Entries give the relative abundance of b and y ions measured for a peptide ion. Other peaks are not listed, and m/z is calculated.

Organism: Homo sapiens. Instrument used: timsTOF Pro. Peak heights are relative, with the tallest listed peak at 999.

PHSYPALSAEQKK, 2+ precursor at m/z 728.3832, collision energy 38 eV
235.119 999 b2
275.208 225 y2
322.151 245 b3
403.266 315 y3
485.214 225 b4
532.309 205 y4
582.267 150 b5
603.346 175 y5
653.304 185 b6
690.378 260 y6
766.388 135 b7
803.462 145 y7
853.420 280 b8
874.499 325 y8
924.457 280 b9
971.552 395 y9
1053.500 255 b10
1134.615 250 y10
1181.559 55 b11
1221.647 55 y11
1309.654 330 b12

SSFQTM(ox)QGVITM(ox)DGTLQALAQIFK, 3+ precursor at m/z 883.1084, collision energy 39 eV
294.181 549 y2
407.265 441 y3
450.198 648 b4
535.324 441 y4
551.246 999 b5
606.361 351 y5
719.445 720 y6
726.382 666 y13^2
776.906 630 y14^2
790.482 477 y7
826.340 441 b7
882.982 693 y16^2
883.361 342 b8
918.541 288 y8
975.522 270 y18^2
982.430 630 b9
1031.625 243 y9
1095.514 315 b10
1099.563 585 y20^2
1132.672 198 y10
1196.562 504 b11
1304.721 423 y12

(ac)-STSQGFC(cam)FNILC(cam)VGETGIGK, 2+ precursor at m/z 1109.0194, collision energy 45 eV
318.130 644 b3
374.240 621 y4
446.188 400 b4
475.287 999 y5
503.210 710 b5
604.330 511 y6
650.278 444 b6
661.352 266 y7
760.420 544 y8
810.309 777 b7
920.451 577 y9
957.377 244 b8
1033.535 278 y10
1146.619 389 y11
1184.504 111 b10
1260.662 466 y12
1297.588 666 b11
1407.730 466 y13
1556.687 611 b13
1567.761 699 y14

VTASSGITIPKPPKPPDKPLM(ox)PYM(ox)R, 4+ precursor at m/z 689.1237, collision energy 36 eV
272.160 599 b3
359.193 363 b4
446.225 540 b5
470.225 740 y7^2
534.272 422 y8^2
582.270 259 y4
591.786 459 y9^2
640.312 496 y10^2
688.839 740 y11^2
689.409 999 b14^2
717.378 170 b8
729.306 252 y5
801.413 229 y13^2
830.462 414 b9
842.390 81 y6
849.939 681 y14^2
939.443 207 y7
962.513 799 y16^2
1019.055 496 y17^2
1067.538 178 y8
1069.579 481 y18^2
1126.121 200 y19^2
1135.135 333 b22^2
1241.663 155 y22^2
1279.617 200 y10

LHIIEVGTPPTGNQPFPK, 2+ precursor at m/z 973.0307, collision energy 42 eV
244.166 630 y2
251.150 794 b2
364.234 876 b3
391.234 431 y3
477.318 979 b4
488.287 650 y4
606.361 999 b5
616.345 89 y5
705.429 965 b6
730.388 178 y6
762.451 554 b7
787.410 410 y7
863.499 691 b8
985.510 89 y9
1082.563 643 y10
1158.652 212 b11
1183.611 322 y11
1240.632 171 y12
1339.700 68 y13
1457.775 68 b14
1468.743 240 y14
1694.911 75 y16

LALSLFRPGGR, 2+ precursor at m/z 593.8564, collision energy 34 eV
289.162 876 y3
298.213 662 b3
385.245 640 b4
386.215 539 y4
689.384 999 y6
801.498 314 b7
802.468 505 y7
889.500 258 y8
1012.594 595 b10